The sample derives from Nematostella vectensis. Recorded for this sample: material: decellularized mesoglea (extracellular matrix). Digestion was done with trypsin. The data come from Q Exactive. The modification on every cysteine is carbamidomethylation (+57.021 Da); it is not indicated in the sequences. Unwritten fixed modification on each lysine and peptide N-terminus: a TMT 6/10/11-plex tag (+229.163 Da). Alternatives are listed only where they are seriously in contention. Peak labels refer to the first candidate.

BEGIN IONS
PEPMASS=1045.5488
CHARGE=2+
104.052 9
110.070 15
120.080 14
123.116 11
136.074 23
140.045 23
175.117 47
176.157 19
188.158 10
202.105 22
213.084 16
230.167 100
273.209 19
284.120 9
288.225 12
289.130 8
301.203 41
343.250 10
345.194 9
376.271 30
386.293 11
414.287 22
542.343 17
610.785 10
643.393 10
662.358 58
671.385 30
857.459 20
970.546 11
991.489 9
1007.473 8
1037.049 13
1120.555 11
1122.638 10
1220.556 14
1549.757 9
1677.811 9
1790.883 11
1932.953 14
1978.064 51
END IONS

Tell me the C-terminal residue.
R = arginine.

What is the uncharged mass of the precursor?
Mass (neutral) 2089.083 Da, computed as (m/z − 1.00728) × 2.

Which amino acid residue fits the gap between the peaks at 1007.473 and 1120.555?
The residue matching the gap of 113.082 is leucine or isoleucine (L/I), residue mass 113.084.

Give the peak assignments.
[(230.167, "tag ion"), (662.358, "y6"), (175.117, "y1"), (301.203, "b1"), (671.385, "b4"), (414.287, "b2"), (857.459, "b5"), (273.209, "a1"), (542.343, "b3"), (1120.555, "y10"), (386.293, "a2"), (970.546, "b6"), (643.393, "a4"), (104.052, "Imm-M"), (1007.473, "y9"), (289.130, "y2-17")]

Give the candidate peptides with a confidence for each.
AIQEWLLETDGVSLMR - 90%

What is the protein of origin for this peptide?
DNA-directed RNA polymerase subunit (NEMVEDRAFT_v1g229643, A7S8F9), residues 1325 to 1340.

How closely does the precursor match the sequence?
The m/z calculates to 1045.5613, so the error is -12.0 ppm.

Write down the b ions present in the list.
b1, b2, b3, b4, b5 and b6.

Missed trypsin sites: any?
No missed cleavages.